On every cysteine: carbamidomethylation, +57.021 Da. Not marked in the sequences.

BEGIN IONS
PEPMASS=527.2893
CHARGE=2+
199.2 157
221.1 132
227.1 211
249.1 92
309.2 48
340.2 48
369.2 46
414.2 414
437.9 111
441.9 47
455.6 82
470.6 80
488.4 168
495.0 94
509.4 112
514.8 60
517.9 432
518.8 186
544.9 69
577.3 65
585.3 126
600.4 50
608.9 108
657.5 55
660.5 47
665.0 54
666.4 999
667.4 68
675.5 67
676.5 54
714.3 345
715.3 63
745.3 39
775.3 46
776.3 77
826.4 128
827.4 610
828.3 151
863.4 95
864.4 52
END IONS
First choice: LLIEM[+15.9949]EQR[+6.0201]
ID confidence: 99%
Also possible: none in contention
PTMs: oxidation on M5 and a heavy SILAC label on R8 | Monoisotopic mass: 1052.5632 Da | Error: +0.8 ppm | Share of listed intensity explained: 46% | Protein match: Creatine kinase B-type (CKB, P12277) | Protein positions: 359-366 | Measured neutral mass: 1052.564 Da
Interpreted peaks: 309.2 = y2 | 585.3 = y4 | 714.3 = y5 | 827.4 = y6 | 414.2 = y6++ | 470.6 = y7++ | 227.1 = b2 | 340.2 = b3 | 745.3 = b6 | 199.2 = a2 | 517.9 = prec-H2O++ | 715.3 = y5 iso1 | 828.3 = y6 iso1

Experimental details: The specimen is from Homo sapiens. Sample details: strain: 293T; material: cell lysate; extract: streptavidin affinity purification. Digest: trypsin. Source instrument: LTQ Orbitrap Velos. Low-resolution MS/MS; allow 0.5 m/z on fragment masses.